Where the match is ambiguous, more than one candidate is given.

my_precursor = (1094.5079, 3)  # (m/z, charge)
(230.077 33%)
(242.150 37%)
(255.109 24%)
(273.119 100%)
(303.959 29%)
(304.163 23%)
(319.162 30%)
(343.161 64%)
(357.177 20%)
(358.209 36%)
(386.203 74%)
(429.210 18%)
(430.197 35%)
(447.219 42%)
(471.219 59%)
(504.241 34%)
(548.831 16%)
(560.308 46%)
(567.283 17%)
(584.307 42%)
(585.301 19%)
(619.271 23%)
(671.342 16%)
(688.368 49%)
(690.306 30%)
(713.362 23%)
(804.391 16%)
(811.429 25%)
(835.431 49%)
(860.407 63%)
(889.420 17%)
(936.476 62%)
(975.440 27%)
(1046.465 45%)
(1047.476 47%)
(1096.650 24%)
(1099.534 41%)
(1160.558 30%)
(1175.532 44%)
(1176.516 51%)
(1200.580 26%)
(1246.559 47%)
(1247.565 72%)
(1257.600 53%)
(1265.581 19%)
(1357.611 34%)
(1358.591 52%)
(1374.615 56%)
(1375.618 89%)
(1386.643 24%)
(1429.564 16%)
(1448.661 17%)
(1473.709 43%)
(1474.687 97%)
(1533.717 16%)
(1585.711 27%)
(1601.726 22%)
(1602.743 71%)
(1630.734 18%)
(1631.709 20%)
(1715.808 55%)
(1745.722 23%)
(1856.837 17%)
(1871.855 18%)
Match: NTGIIEMFMEKLQDEDEGTYTFQIQDGK as its M+1 isotope
Estimated confidence: good, 85%
Elemental formula: C142H218N34O51S2
Intensity explained: 33%
Bonds covered: 14 of 27
Source protein: Myomesin-1 (Myom1, Q62234)
Organism: Mus musculus
Neutral mass: 3280.502 Da (M+1 peak)
Residues the ladder does not order: N1-G3, I5-Q13, E15-D16, D26-K28
Fragment assignments:
319.162 → y3
447.219 → y4
560.308 → y5
688.368 → y6
835.431 → y7
936.476 → y8
1099.534 → y9
1200.580 → y10
1257.600 → y11
1386.643 → y12
1630.734 → y14
1745.722 → y15
273.119 → b3
386.203 → b4
429.210 → y4-H2O
430.197 → y4-NH3
671.342 → y6-NH3
255.109 → b3-H2O
889.420 → b8-NH3
358.209 → a4
357.177 → internal-LQD

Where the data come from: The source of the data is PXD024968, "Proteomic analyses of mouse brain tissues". The sample analysed here came from Mus musculus. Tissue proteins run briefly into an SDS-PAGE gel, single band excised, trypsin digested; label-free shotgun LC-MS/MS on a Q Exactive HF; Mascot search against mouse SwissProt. The peptides result from digestion with trypsin. The spectra come from Q Exactive HF, and fragmentation was by HCD.